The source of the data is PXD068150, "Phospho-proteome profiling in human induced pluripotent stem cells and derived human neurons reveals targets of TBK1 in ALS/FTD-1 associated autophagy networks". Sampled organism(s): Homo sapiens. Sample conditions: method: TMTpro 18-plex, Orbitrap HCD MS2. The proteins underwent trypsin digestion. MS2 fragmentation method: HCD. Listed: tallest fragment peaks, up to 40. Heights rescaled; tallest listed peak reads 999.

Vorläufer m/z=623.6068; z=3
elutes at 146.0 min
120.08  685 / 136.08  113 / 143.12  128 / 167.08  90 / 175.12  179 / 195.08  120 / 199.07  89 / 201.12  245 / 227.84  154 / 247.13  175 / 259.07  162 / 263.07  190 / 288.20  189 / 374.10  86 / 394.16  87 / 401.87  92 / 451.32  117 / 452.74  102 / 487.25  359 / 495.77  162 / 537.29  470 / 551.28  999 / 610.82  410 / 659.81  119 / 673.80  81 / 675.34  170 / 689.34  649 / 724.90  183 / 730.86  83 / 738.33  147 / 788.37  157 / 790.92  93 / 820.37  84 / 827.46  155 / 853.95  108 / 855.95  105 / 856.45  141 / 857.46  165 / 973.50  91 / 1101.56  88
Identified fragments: 247.13 [y2] | 394.16 [y3] | 452.74 [b6^2] | 673.80 [b9^2] | 738.33 [b10^2] | 973.50 [b7-98] | 487.25 [b7-98^2] | 1101.56 [b8-98] | 551.28 [b8-98^2] | 689.34 [b10-98^2] | 820.37 [b12-98^2] | 263.07 [internal M[Oxidation]D] | 120.08 [imm. F]
ID: [TMTpro]-RAGGEES[Phospho]QFEM[Oxidation]DI, probability 99%
Modified residues: a TMTpro tag on the N-terminus, phosphorylation on S7 and oxidation on M11
Elemental formula: C68[13C]7H119N18[15N]2O31PS
Calculated mass: 1867.7984 Da
Precursor error: +0.1 ppm
Intensity explained: 47%
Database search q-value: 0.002
Taxon: Homo sapiens
Measured neutral mass: 1867.799 Da
Residues the ladder does not order: R1-E6, S7-F9, D12-I13